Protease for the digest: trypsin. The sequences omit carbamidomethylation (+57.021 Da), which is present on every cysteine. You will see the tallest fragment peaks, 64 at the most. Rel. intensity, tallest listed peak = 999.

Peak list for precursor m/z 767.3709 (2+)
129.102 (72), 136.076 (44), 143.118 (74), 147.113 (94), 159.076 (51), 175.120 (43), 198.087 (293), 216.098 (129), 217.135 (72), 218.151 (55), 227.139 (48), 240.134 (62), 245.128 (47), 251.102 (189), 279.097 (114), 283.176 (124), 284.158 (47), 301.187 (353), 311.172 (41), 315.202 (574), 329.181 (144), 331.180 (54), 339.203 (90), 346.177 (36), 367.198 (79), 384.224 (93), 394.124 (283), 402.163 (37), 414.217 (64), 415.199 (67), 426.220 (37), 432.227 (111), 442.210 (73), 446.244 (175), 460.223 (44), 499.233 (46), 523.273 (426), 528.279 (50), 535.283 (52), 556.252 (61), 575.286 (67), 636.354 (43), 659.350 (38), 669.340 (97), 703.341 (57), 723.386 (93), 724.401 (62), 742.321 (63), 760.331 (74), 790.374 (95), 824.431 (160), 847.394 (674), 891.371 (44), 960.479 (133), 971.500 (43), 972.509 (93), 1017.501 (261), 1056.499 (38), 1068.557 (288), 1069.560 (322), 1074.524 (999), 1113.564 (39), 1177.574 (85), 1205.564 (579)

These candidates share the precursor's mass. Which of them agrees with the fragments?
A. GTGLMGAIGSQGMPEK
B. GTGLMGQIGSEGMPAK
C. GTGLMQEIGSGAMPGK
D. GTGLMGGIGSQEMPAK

Chosen: D (GTGLMGGIGSQEMPAK).

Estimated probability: 0.99
Matched peaks: 147.113 (y1) | 218.151 (y2) | 315.202 (y3) | 446.244 (y4) | 575.286 (y5) | 703.341 (y6) | 790.374 (y7) | 847.394 (y8) | 960.479 (y9) | 1017.501 (y10) | 1074.524 (y11) | 1205.564 (y12) | 159.076 (b2) | 216.098 (b3) | 329.181 (b4) | 460.223 (b5) | 129.102 (y1-H2O) | 415.199 (y8-H2O²⁺) | 198.087 (b3-H2O) | 311.172 (b4-H2O) | 442.210 (b5-H2O) | 499.233 (b6-H2O) | 556.252 (b7-H2O) | 669.340 (b8-H2O) | 301.187 (a4) | 432.227 (a5) | 402.163 (GSQE internal)
Apparently also in the isolation window: DYDAPFTSIPGHGR/2 at m/z 766.86, with 175.120 (y1) | 279.097 (b2) | 394.124 (b3) | 426.220 (y4) | 523.273 (y5) | 636.354 (y6) | 723.386 (y7) | 824.431 (y8) | 971.500 (y9) | 1068.557 (y10)